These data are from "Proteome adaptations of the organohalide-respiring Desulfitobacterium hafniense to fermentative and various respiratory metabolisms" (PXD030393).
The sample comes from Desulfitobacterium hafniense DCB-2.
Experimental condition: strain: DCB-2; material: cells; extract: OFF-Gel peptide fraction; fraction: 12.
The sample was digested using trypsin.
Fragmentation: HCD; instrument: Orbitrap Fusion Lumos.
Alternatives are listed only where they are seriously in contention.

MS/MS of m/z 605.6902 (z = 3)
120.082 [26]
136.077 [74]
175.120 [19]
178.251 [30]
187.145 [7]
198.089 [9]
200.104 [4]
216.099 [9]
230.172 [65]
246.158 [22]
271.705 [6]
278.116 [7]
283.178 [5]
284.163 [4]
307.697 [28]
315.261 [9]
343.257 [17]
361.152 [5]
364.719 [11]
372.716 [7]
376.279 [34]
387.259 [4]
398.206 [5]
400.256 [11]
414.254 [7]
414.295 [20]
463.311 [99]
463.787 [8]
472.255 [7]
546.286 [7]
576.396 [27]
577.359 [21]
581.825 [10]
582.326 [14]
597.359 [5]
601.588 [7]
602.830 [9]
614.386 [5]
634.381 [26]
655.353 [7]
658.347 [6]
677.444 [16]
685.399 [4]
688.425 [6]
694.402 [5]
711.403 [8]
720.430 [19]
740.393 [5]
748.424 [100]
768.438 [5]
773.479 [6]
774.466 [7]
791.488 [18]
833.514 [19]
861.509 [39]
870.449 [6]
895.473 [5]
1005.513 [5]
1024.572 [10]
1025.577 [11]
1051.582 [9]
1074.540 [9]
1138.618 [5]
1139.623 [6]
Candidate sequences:
* [+229.1629]-IAYGNLYNTISK[+229.1629]	near certain, 99%
Mods: a TMT 6/10/11-plex tag on the N-terminus and a TMT 6/10/11-plex tag on K12
Theoretical neutral mass: 1814.0344 Da
Error: +7.9 ppm
Protein match: Transcriptional regulator, CdaR (Dhaf_2070, B8FRW9)
Species: Desulfitobacterium hafniense
Order not shown by the fragments: none
Ion assignments:
| m/z | ion |
|---|---|
| 376.279 | y1 |
| 463.311 | y2 |
| 576.396 | y3 |
| 677.444 | y4 |
| 791.488 | y5 |
| 343.257 | b1 |
| 414.295 | b2 |
| 577.359 | b3 |
| 634.381 | b4 |
| 748.424 | b5 |
| 861.509 | b6 |
| 1024.572 | b7 |
| 1138.618 | b8 |
| 773.479 | y5-H2O |
| 774.466 | y5-NH3 |
| 315.261 | a1 |
| 720.430 | a5 |
| 833.514 | a6 |
| 198.089 | internal NT-H2O |
| 216.099 | internal NT |
| 278.116 | internal YN |
| 136.077 | imm(Y) |
| 230.172 | tag ion |
| 1025.577 | b7 iso1 |
| 1139.623 | b8 iso1 |